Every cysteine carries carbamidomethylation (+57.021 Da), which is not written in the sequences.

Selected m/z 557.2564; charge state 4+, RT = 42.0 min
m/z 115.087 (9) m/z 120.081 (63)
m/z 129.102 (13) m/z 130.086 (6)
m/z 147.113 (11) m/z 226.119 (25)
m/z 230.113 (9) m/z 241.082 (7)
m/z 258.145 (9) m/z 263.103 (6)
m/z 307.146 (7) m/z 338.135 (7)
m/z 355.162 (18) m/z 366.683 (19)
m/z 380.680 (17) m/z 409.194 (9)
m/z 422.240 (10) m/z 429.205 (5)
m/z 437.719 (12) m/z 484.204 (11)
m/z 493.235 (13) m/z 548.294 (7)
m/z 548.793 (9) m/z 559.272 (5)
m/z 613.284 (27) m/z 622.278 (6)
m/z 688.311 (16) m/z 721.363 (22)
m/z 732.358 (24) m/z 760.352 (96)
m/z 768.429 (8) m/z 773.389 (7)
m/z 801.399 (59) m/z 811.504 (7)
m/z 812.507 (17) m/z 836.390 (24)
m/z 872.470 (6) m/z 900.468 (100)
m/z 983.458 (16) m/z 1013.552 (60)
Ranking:
#1 RHDFGFPQEEFDGNQFQK (0.99)
Modifications: none; Formula: C100H136N28O31; Calculated monoisotopic mass: 2224.9926 Da; Error: +1.7 ppm; Measured neutral mass: 2224.996 Da
Annotated peaks:
m/z 115.087 (9)[?] m/z 120.081 (63)[imm(F)]
m/z 129.102 (13)[y1-18] m/z 130.086 (6)[y1-17]
m/z 147.113 (11)[y1] m/z 226.119 (25)[int. PQ]
m/z 230.113 (9)[?] m/z 241.082 (7)[?]
m/z 258.145 (9)[y2-17] m/z 263.103 (6)[int. DF]
m/z 307.146 (7)[b5^2] m/z 338.135 (7)[?]
m/z 355.162 (18)[int. PQE] m/z 366.683 (19)[?]
m/z 380.680 (17)[b6^2] m/z 409.194 (9)[b3]
m/z 422.240 (10)[y3] m/z 429.205 (5)[b7^2]
m/z 437.719 (12)[?] m/z 484.204 (11)[int. PQEE]
m/z 493.235 (13)[b8^2] m/z 548.294 (7)[?]
m/z 548.793 (9)[?] m/z 559.272 (5)[?]
m/z 613.284 (27)[b5] m/z 622.278 (6)[b10^2]
m/z 688.311 (16)[?] m/z 721.363 (22)[y6]
m/z 732.358 (24)[a6] m/z 760.352 (96)[b6]
m/z 768.429 (8)[?] m/z 773.389 (7)[?]
m/z 801.399 (59)[?] m/z 811.504 (7)[?]
m/z 812.507 (17)[?] m/z 836.390 (24)[y7]
m/z 872.470 (6)[?] m/z 900.468 (100)[?]
m/z 983.458 (16)[y8] m/z 1013.552 (60)[?]

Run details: The sample originates from Homo sapiens. Ions fragmented via HCD.